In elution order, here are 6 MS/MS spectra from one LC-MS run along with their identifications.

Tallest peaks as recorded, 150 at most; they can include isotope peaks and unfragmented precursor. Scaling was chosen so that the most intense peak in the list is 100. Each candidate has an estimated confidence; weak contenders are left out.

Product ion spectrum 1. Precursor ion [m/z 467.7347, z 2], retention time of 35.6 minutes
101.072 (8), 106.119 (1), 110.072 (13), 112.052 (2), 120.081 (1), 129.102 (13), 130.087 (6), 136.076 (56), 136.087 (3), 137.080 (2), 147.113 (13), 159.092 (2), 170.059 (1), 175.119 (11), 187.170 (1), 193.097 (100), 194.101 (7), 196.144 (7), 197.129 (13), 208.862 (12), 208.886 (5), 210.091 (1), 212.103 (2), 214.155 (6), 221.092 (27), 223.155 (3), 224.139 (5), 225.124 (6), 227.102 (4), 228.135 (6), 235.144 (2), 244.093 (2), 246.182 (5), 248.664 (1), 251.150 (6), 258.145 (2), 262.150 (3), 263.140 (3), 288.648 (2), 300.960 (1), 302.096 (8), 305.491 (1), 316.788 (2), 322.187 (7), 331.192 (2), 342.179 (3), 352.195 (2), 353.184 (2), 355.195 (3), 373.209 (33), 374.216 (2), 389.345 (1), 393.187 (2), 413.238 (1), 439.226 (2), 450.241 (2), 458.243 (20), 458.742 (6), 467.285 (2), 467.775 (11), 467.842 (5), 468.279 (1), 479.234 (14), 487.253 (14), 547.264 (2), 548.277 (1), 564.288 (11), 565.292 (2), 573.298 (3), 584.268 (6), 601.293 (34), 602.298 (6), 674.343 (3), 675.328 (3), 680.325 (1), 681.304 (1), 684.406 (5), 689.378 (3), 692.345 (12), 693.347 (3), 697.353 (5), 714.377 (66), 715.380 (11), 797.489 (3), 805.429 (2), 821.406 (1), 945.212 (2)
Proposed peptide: GYLNNPEK
How sure: confident, 99%
Chemical formula: C41H63N11O14; Cleavages seen: 6 of 7; Protein: D-alanine--D-alanyl carrier protein ligase (dltA, A0A3S6QSW9)
Fragment matches: 129.10 [y1-18] | 130.09 [y1-17] | 136.08 [Y immonium] | 137.08 [Y immonium+i] | 147.11 [y1] | 193.10 [a2] | 194.10 [a2+i] | 212.10 [internal NP] | 221.09 [b2] | 227.10 [internal PE] | 228.14 [internal LN] | 258.15 [y2-18] | 342.18 [internal LNN] | 355.20 [y3-18] | 373.21 [y3] | 374.22 [y3+i] | 439.23 [y7^2] | 487.25 [y4] | 584.27 [y5-17] | 601.29 [y5] | 602.30 [y5+i] | 697.35 [y6-17] | 714.38 [y6] | 715.38 [y6+i]

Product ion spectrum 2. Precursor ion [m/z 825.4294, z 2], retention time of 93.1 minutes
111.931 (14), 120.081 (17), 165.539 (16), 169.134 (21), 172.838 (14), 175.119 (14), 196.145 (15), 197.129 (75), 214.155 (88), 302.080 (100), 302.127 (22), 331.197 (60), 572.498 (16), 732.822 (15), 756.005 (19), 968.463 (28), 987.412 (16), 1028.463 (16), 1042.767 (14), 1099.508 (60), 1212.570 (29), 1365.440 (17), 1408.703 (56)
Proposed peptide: QIPVIMGC(cam)YGIGVSR
How sure: fairly confident, 90%
Chemical formula: C72H120N20O20S2; Cleavages seen: 5 of 14; Protein: Proline--tRNA ligase (proS, A0A3Q8C9P8)
Fragment matches: 175.12 [y1] | 214.16 [a2] | 968.46 [y9] | 1099.51 [y10] | 1212.57 [y11] | 1408.70 [y13]

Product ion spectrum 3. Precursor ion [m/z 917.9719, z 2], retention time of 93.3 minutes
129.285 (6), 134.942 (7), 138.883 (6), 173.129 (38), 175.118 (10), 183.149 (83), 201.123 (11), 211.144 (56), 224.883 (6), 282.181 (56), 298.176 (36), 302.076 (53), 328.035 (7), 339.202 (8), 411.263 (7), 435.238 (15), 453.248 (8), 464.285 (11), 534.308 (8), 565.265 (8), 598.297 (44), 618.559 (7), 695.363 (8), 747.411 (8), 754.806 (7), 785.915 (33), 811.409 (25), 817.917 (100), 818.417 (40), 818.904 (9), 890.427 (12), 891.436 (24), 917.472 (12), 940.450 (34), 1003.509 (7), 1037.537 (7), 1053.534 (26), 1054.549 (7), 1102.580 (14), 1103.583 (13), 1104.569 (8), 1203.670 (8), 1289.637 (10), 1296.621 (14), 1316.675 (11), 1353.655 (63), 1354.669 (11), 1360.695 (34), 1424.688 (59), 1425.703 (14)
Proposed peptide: SLPIAGNELENVYLM(ox)R
How sure: confident, 99%
Chemical formula: C80H131N21O26S; Cleavages seen: 11 of 15; Protein: FAD-dependent oxidoreductase (BSQ49_09185, A0A3S6QVU3)
Fragment matches: 173.13 [a2] | 175.12 [y1] | 183.15 [internal LP-28] | 201.12 [b2] | 211.14 [internal LP] | 282.18 [internal PIA] | 298.18 [b3] | 339.20 [internal PIAG] | 411.26 [b4] | 435.24 [y3] | 453.25 [internal PIAGN] | 464.29 [b5-18] | 598.30 [y4] | 747.41 [y6-64] | 785.92 [y14-64^2] | 811.41 [y6] | 817.92 [y14^2] | 818.42 [y14^2+i] | 940.45 [y7] | 1053.53 [y8] | 1296.62 [y10] | 1353.66 [y11] | 1354.67 [y11+i] | 1424.69 [y12] | 1425.70 [y12+i]

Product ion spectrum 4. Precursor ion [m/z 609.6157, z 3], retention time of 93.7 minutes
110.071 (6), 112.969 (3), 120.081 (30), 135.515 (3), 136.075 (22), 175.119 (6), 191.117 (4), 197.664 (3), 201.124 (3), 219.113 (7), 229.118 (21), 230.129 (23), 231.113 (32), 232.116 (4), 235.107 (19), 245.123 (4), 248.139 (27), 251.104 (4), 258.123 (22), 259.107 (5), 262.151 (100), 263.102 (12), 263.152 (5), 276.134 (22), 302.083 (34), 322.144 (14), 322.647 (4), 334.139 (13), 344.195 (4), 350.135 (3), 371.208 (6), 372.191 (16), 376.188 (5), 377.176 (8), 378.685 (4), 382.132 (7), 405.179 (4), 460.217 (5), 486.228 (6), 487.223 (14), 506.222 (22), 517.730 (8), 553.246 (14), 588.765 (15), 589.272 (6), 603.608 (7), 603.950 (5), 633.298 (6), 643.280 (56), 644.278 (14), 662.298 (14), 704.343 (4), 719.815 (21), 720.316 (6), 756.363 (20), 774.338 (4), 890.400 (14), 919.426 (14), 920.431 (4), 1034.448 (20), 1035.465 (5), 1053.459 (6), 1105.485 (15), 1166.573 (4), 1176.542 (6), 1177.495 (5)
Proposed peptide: QFIDFAADYLHEDSR
How sure: confident, 99%
Chemical formula: C82H115N21O27; Cleavages seen: 13 of 14; Protein: Dipeptidase PepV (BSQ49_08040, A0A3Q8CKJ9)
Fragment matches: 110.07 [H immonium] | 120.08 [F immonium] | 136.08 [Y immonium] | 175.12 [y1] | 191.12 [internal FA-28] | 201.12 [internal ID-28] | 219.11 [internal FA] | 229.12 [internal ID] | 235.11 [internal DF-28] | 245.12 [y2-17] | 248.14 [a2] | 258.12 [b2-18] | 259.11 [b2-17] | 262.15 [y2] | 263.10 [internal DF] | 263.15 [y2+i] | 276.13 [b2] | 322.14 [y5^2] | 322.65 [y5^2+i] | 334.14 [internal DFA] | 350.14 [internal ADY] | 371.21 [b3-18] | 372.19 [b3-17] | 376.19 [internal FID] | 377.18 [y3] | 378.69 [y6^2] | 382.13 [internal HED] | 405.18 [internal DFAA] | 460.22 [y7^2] | 486.23 [b4-18] | 487.22 [b4-17] | 506.22 [y4] | 517.73 [y8^2] | 553.25 [y9^2] | 588.77 [y10^2] | 589.27 [y10^2+i] | 603.61 [precursor-18^3] | 633.30 [b5-18] | 643.28 [y5] | 644.28 [y5+i] | 662.30 [y11^2] | 704.34 [b6-18] | 719.82 [y12^2] | 720.32 [y12^2+i] | 756.36 [y6] | 774.34 [b13-18^2] | 890.40 [b8-18] | 919.43 [y7] | 920.43 [y7+i] | 1034.45 [y8] | 1053.46 [b9-18] | 1105.49 [y9] | 1176.54 [y10]

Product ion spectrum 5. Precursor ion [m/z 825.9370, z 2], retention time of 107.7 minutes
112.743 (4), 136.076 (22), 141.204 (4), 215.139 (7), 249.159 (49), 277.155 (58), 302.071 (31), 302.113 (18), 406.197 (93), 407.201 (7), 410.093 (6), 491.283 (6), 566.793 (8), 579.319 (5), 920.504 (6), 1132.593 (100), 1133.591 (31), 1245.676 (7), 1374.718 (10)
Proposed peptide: YLEIPDEVLITSMK
How sure: fairly confident, 90%
Chemical formula: C75H123N15O24S; Cleavages seen: 5 of 13; Protein: Glycine--tRNA ligase beta subunit (glyS, A0A3S6QPF7)
Fragment matches: 136.08 [Y immonium] | 215.14 [internal IT] | 249.16 [a2] | 277.16 [b2] | 406.20 [b3] | 407.20 [b3+i] | 579.32 [y5] | 920.50 [y8] | 1132.59 [y10] | 1133.59 [y10+i] | 1245.68 [y11] | 1374.72 [y12]

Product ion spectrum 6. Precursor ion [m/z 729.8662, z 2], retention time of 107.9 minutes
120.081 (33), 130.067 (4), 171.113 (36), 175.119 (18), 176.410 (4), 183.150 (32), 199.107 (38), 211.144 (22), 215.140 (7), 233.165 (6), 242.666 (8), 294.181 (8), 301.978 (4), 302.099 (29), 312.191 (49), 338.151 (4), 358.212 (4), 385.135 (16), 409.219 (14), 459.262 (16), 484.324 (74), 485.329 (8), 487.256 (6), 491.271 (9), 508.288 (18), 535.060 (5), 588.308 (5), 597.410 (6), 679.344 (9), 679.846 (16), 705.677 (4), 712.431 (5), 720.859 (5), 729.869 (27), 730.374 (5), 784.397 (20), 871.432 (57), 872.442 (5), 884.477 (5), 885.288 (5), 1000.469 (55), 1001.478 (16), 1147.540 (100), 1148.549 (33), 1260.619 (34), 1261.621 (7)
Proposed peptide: TPIFESFEVFSR
How sure: confident, 99%
Chemical formula: C69H99N15O20; Cleavages seen: 9 of 11
Fragment matches: 120.08 [F immonium] | 171.11 [a2] | 175.12 [y1] | 183.15 [internal PI-28] | 199.11 [b2] | 211.14 [internal PI] | 294.18 [b3-18] | 312.19 [b3] | 358.21 [internal PIF] | 409.22 [y3] | 459.26 [b4] | 487.26 [internal PIFE] | 508.29 [y4] | 588.31 [b5] | 679.34 [y11^2] | 720.86 [precursor-18^2] | 729.87 [precursor^2] | 730.37 [precursor^2+i] | 784.40 [y6] | 871.43 [y7] | 872.44 [y7+i] | 1000.47 [y8] | 1001.48 [y8+i] | 1147.54 [y9] | 1148.55 [y9+i] | 1260.62 [y10] | 1261.62 [y10+i]

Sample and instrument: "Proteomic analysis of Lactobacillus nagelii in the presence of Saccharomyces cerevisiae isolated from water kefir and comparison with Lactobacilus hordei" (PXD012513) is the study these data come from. Sample conditions: organism: Liquorilactobacillus hordei; strain: TMW 1.1822; material: whole culture cells; treatment: none (single culture); time: 10 hour; medium: water kefir medium. For digestion, trypsin was used. Acquisition details: instrument Q Exactive HF, fragmentation HCD.